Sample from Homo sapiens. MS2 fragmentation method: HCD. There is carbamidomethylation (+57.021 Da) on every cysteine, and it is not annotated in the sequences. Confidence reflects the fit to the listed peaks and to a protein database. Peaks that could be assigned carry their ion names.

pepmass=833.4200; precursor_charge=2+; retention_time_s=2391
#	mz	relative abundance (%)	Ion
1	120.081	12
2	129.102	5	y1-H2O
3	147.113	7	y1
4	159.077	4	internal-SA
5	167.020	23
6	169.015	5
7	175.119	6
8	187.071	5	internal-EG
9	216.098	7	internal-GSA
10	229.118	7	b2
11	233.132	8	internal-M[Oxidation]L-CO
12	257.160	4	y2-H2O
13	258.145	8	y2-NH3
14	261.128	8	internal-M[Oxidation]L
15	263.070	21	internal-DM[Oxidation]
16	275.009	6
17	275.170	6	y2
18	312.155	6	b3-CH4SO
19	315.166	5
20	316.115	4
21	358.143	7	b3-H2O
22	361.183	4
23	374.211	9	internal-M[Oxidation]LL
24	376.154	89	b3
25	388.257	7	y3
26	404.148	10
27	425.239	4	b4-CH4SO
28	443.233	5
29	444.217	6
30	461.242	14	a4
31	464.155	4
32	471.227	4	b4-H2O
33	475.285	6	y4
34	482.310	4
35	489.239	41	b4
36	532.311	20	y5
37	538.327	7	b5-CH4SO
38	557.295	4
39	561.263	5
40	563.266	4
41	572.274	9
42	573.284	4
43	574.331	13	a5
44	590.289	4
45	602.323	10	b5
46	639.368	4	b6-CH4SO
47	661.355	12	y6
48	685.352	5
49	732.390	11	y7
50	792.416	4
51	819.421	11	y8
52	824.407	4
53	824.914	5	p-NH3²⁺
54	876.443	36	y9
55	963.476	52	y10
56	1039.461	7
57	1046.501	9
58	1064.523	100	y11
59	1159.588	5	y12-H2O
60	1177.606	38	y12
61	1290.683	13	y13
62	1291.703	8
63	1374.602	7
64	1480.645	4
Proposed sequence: IDM[Oxidation]LLTSGSAEGSLQK
Match probability: 99%
Alternative assignments: -
Formula: C69H120N18O27S; Calculated monoisotopic mass: 1664.8291 Da; Precursor mass error: -2.2 ppm; Bonds covered: 14 of 15; Protein: Outer dynein arm-docking complex subunit 4 (ODAD4, Q96NG3); Location: 281-296; Species: Homo sapiens; Observed mass: 1664.825 Da